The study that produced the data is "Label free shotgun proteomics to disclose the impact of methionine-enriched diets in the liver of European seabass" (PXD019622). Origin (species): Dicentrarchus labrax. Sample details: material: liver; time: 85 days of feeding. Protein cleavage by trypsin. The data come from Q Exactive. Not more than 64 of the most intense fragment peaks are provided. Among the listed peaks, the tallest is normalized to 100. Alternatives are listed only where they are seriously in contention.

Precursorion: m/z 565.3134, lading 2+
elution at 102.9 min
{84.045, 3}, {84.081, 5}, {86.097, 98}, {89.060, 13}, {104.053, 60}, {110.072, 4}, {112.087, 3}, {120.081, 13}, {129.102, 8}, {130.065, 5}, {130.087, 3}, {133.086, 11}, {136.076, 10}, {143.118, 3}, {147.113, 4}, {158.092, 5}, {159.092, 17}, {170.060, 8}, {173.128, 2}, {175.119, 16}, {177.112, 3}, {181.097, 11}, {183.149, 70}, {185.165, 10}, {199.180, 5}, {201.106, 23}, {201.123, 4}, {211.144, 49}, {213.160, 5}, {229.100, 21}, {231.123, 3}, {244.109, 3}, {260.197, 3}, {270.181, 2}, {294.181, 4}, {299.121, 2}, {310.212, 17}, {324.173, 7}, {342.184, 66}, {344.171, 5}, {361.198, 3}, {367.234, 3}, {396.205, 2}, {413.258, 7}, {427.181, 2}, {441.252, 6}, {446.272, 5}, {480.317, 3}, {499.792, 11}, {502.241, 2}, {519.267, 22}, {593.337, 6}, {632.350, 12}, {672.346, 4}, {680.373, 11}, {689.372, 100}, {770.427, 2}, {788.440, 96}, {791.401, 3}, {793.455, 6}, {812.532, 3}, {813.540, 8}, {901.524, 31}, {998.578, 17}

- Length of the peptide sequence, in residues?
  Peptide length = 10 residues.

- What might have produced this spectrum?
  MPIVGLGTWR
Chance of being right: 0.99

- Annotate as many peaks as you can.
  86.097 = immonium L/I; 104.053 = immonium M; 112.087 = immonium R-NH3; 158.092 = y1-NH3; 159.092 = immonium W; 175.119 = y1; 183.149 = internal-PI-CO; 185.165 = internal-IV-CO; 201.106 = a2; 211.144 = internal-PI; 213.160 = internal-IV; 229.100 = b2; 270.181 = internal-IVG; 310.212 = internal-PIV; 324.173 = b3-H2O; 342.184 = b3; 344.171 = y2-NH3; 361.198 = y2; 367.234 = internal-PIVG; 413.258 = a4; 441.252 = b4; 480.317 = internal-PIVGL; 499.792 = y9 2+; 502.241 = y4-NH3; 519.267 = y4; 632.350 = y5; 672.346 = y6-NH3; 689.372 = y6; 770.427 = y7-H2O; 788.440 = y7; 901.524 = y8; 998.578 = y9